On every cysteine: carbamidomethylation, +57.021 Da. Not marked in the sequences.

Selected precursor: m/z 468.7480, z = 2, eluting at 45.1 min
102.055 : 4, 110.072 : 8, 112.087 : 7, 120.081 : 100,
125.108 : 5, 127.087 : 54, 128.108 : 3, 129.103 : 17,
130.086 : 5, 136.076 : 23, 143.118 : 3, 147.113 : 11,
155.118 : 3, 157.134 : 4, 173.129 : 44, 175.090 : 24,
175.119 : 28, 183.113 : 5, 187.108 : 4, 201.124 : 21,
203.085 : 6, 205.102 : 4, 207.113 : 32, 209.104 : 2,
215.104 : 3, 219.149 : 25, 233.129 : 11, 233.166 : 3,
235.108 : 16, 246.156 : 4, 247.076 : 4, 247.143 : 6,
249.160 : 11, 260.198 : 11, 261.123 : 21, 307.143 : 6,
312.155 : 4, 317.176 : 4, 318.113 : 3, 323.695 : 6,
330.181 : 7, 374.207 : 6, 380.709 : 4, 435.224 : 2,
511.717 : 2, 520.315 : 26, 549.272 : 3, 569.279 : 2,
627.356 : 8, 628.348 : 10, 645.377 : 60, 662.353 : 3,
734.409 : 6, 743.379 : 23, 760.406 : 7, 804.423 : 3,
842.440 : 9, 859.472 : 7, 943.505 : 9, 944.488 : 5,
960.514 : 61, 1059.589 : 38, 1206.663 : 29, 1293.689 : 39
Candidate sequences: {"AMDVPYIK": 0.90}
Mods: none; Calculated mass: 935.4786 Da; Backbone bonds with an ion: 5 of 7; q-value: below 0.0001; Measured neutral mass: 935.481 Da; Order taken from the database: A1-M2, P5-Y6
Annotated peaks: y1-H2O 129.103; y1-NH3 130.086; imm. Y 136.076; y1 147.113; a2 175.090; b2 203.085; y2 260.198; b3 318.113; y4 520.315; y6 734.409
Probable second peptide in the scan: LSFVTVDSNLRR [z=3] - y1 175.119; b2 201.124; y5 645.377; y6 760.406; y7 859.472; y9 1059.589; y10 1206.663; y11 1293.689

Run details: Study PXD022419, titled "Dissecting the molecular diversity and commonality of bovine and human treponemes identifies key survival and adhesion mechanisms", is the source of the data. Conditions of this sample: material: cell pellet. Protein cleavage by trypsin. Tandem mass spectra were obtained on Q Exactive.